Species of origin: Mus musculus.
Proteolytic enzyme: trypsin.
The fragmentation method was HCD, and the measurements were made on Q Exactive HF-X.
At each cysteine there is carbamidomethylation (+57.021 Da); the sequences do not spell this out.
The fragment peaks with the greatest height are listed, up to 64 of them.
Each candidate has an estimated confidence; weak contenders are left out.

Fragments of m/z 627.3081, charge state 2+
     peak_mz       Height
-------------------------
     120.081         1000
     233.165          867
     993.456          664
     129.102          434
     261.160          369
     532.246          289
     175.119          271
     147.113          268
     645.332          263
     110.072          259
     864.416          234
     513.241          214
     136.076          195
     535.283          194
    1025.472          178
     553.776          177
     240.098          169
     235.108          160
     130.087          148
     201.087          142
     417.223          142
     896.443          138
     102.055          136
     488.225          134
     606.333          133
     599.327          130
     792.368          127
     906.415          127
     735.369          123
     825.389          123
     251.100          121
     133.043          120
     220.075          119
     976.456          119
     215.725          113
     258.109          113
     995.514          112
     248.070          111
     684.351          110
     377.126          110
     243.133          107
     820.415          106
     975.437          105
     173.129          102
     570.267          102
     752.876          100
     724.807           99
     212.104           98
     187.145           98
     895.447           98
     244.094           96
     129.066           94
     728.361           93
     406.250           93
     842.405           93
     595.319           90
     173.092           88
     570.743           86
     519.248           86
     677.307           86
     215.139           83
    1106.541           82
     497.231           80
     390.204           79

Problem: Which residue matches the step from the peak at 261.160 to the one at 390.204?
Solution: Peak-to-peak difference 129.044; matches glutamate (E), residue mass 129.043.

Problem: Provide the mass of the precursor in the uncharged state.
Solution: From (m/z − 1.00728) × 2 we get 1252.602 Da.

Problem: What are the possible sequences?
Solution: FLEEEAEKMK
Chance of being right: 99%

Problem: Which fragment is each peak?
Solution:
ion	m/z
imm(F)	120.08
a2	233.17
y8	993.46
y1-H2O	129.10
b2	261.16
y1	147.11
y7	864.42
y4	535.28
y9(2+)	553.78
y1-NH3	130.09
imm(E)	102.06
y8-H2O(2+)	488.23
y5	606.33
y6	735.37
b8	976.46
LE internal	243.13
y8-H2O	975.44
y3	406.25
b4	519.25
LE-CO internal	215.14
y9	1106.54
y8(2+)	497.23
b3	390.20
Probable co-eluting peptide: EAFNM[Oxidation]IDQNR (2+), giving y1 175.12, b2 201.09, y3 417.22, y4 532.25, y5 645.33, y6 792.37, y7 906.42